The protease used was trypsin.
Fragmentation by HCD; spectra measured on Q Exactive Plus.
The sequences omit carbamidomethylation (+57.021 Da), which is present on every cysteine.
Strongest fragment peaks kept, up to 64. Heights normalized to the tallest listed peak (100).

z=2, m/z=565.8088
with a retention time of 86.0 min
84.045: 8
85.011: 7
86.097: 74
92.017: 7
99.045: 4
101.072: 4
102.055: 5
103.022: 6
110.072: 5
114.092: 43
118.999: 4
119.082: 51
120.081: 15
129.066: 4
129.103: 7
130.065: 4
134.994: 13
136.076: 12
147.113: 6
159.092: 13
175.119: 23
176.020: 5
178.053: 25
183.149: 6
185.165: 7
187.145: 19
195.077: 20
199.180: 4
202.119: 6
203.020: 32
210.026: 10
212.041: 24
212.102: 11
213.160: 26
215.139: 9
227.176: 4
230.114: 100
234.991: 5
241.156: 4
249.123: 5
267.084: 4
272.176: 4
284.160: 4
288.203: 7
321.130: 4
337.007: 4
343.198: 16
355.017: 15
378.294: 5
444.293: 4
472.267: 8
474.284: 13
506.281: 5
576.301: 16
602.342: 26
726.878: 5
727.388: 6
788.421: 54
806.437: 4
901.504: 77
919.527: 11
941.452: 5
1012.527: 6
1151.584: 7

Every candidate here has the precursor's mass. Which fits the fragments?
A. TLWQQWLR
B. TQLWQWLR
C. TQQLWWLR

Answer B: TQLWQWLR. The counts of b and y ions that match are 5 for A, 8 for B and 5 for C.

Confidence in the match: firm
Explained peaks: 84.045 -> immonium Q-NH3, 86.097 -> immonium L/I, 101.072 -> immonium Q, 159.092 -> immonium W, 175.119 -> y1, 202.119 -> a2, 212.102 -> b2-H2O, 230.114 -> b2, 288.203 -> y2, 343.198 -> b3, 474.284 -> y3, 602.342 -> y4, 788.421 -> y5, 901.504 -> y6